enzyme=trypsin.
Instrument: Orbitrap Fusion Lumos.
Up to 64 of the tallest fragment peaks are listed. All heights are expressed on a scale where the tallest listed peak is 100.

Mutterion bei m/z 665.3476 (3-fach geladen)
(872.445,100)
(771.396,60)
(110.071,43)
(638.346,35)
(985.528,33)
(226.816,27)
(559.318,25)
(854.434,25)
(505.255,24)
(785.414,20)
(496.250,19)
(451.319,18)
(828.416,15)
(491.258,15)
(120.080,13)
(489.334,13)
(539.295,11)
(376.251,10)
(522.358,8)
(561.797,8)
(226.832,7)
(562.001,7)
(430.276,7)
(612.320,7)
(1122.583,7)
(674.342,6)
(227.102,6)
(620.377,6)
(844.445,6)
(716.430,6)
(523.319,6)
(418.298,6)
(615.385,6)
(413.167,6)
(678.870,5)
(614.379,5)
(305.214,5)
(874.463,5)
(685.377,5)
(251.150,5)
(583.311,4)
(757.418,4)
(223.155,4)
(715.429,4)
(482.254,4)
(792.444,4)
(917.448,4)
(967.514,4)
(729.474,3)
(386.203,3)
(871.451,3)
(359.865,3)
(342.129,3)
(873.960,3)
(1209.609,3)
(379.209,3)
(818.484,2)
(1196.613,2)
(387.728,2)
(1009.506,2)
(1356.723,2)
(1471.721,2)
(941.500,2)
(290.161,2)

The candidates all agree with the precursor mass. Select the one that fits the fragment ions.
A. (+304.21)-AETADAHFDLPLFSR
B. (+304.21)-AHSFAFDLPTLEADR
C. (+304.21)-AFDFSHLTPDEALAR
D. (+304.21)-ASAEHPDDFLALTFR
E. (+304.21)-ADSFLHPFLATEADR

Best fit: C

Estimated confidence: secure, 99%
Fragment annotation:
110.071 imm H
120.080 imm F
223.155 int HL-CO
251.150 int HL
305.214 tag ion
342.129 int PDE
376.251 b1
386.203 y7 2+
413.167 int PDEA
430.276 y4
496.250 b6-H2O 2+
505.255 b6 2+
523.319 b2
559.318 y5
561.797 b7 2+
612.320 b8 2+
638.346 b3
674.342 y6
757.418 a4
771.396 y7
785.414 b4
844.445 a5
854.434 b5-H2O
872.445 b5
967.514 y9-H2O
985.528 y9
1009.506 b6
1122.583 b7
1209.609 y11
1471.721 y13